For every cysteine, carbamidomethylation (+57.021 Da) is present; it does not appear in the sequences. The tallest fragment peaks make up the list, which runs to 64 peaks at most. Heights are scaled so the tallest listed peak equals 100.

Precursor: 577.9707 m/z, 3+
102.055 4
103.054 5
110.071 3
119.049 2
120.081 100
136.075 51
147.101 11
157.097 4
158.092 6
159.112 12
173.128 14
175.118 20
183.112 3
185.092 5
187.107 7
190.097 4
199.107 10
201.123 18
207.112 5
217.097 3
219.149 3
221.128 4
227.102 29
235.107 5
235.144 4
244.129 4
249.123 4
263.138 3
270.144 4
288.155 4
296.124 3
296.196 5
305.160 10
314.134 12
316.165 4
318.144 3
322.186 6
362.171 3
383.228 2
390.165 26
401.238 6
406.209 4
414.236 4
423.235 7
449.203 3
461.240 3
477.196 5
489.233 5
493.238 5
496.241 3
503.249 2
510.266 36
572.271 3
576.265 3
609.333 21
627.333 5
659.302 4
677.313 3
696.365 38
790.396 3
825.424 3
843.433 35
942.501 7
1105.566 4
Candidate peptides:
#1 ISLSPEYVFSVSTFR, 99%
Mods: none
Molecular formula: C81H122N18O24
Theoretical neutral mass: 1730.8879 Da
Precursor mass error: +1.3 ppm
Share of listed intensity explained: 89%
Bonds covered: 11 of 14
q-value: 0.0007
From protein: Collagen alpha-3(VI) chain (COL6A3, P12111)
Protein positions: 1381-1395
Organism: Homo sapiens
Neutral mass: 1730.890 Da
What each peak is:
* 175.118 = y1
* 322.186 = y2
* 423.235 = y3
* 510.266 = y4
* 609.333 = y5
* 696.365 = y6
* 843.433 = y7
* 942.501 = y8
* 1105.566 = y9
* 201.123 = b2
* 401.238 = b4
* 627.333 = b6
* 790.396 = b7
* 158.092 = y1-17
* 305.160 = y2-17
* 406.209 = y3-17
* 493.238 = y4-17
* 825.424 = y7-18
* 183.112 = b2-18
* 296.196 = b3-18
* 383.228 = b4-18
* 173.128 = a2
* 157.097 = internal SP-28
* 159.112 = internal SV-28
* 185.092 = internal SP
* 187.107 = internal SV
* 199.107 = internal PE-28
* 207.112 = internal FS-28
* 217.097 = internal FS-18
* 221.128 = internal TF-28
* 227.102 = internal PE
* 235.107 = internal FS
* 235.144 = internal YV-28
* 249.123 = internal TF
* 263.138 = internal YV
* 270.144 = internal SLS-18
* 288.155 = internal SLS
* 296.124 = internal SPE-18
* 314.134 = internal SPE
* 390.165 = internal PEY
* 477.196 = internal SPEY
* 489.233 = internal PEYV
* 102.055 = imm. E
* 120.081 = imm. F
* 136.075 = imm. Y

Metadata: The biological source of the sample is Homo sapiens. The sample: material: normal palmar fascia explant tissue; clinical group: normal (carpal tunnel surgery control). Digestion protease: trypsin. The instrument used was Q Exactive.